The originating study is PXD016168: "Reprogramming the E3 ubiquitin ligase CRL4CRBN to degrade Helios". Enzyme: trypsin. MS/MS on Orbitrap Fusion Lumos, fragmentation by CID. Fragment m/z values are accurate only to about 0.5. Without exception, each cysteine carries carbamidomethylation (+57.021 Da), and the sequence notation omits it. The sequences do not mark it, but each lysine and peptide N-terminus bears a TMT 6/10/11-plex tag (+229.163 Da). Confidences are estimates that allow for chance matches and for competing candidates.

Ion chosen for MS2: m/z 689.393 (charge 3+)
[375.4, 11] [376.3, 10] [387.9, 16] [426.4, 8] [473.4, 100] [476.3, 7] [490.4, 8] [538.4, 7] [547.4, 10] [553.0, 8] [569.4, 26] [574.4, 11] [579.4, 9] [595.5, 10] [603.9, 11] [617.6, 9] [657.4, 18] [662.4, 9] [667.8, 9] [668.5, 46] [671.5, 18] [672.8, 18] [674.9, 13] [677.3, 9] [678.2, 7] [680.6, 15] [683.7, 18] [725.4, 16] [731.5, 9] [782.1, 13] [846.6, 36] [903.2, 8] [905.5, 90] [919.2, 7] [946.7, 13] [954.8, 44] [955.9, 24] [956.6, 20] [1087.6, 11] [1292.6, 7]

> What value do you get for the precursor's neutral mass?
2065.157 Da. Working: subtract the proton mass 1.00728 from the m/z, then multiply by 3.

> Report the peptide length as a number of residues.
It has 14 residues.

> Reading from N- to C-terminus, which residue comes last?
Arginine, symbol R.

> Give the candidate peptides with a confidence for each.
KYTQGGLENLELSR
Posterior probability: 99%
Competing matches: none found

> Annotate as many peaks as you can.
668.5  b8^2+
846.6  b11^2+
683.7  precursor-H2O^3+
725.4  b9^2+
782.1  b10^2+
946.7  b13^2+
603.9  b7^2+
1087.6  y10
547.4  b6^2+
731.5  y6
490.4  b4^2+
903.2  b12^2+
426.4  b3^2+
538.4  b6-H2O^2+